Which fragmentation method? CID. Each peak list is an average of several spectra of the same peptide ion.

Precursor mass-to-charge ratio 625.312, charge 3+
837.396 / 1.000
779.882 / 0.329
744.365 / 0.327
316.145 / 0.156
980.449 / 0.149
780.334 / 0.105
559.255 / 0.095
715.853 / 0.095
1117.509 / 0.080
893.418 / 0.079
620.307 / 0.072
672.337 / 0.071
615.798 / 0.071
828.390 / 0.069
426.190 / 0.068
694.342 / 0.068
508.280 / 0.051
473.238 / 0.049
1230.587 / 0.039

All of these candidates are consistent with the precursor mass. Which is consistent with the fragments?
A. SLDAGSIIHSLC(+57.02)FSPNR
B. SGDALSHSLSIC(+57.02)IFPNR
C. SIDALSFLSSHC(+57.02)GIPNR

A
Totals of matched b and y ions: 15 for A, 2 for B and 4 for C.

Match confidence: 99%
Annotated peaks: 316.145 b3 | 426.190 b5-H2O | 473.238 y4 | 559.255 y9++ | 615.798 y10++ | 620.307 y5 | 672.337 y11++ | 715.853 y12++ | 744.365 y13++ | 779.882 y14++ | 780.334 y6 | 828.390 y15-H2O++ | 837.396 y15++ | 893.418 y7 | 980.449 y8 | 1117.509 y9 | 1230.587 y10